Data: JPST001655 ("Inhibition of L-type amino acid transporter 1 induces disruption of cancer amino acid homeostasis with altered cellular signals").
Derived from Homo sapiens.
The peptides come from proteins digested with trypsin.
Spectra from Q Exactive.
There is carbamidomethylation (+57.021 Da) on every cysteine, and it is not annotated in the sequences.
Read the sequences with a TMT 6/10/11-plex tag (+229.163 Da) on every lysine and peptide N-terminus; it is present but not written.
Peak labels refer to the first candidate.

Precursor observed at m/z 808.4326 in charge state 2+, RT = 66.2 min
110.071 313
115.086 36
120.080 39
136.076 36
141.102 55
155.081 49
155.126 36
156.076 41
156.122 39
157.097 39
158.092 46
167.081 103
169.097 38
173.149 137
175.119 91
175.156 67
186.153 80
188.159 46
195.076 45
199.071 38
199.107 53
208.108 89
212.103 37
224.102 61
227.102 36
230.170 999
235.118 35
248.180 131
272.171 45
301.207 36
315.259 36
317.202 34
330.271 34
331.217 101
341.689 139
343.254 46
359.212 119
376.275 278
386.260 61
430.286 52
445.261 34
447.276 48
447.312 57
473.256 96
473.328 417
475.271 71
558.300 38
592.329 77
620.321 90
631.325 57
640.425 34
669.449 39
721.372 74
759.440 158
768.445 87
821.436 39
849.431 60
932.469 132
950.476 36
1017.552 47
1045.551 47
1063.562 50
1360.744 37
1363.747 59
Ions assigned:
* 376.275 = y1 +K
* 473.328 = y2 +P
* 359.212 = b1 +E
* 473.256 = b2 +N
* 620.321 = b3 +F
* 721.372 = b4 +T
* 849.431 = b5 +Q
* 669.449 = y4-H3PO4
* 932.469 = b6-H3PO4
* 1045.551 = b7-H3PO4
* 331.217 = a1
* 445.261 = a2
* 592.329 = a3
* 821.436 = a5
* 759.440 = precursor-H3PO4++
* 120.080 = imm F
* 230.170 = whole tag
Peptide candidates:
1. ENFTQT[+79.9663]LPK 99%
Mods: phosphorylation on T6
Formula: C64[13C]8H117N14[15N]2O23P
Calculated monoisotopic mass: 1614.8424 Da
Bonds covered: 7 of 8
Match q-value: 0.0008
Species: Homo sapiens
Measured neutral mass: 1614.851 Da
Stretches of unproven order: T6-L7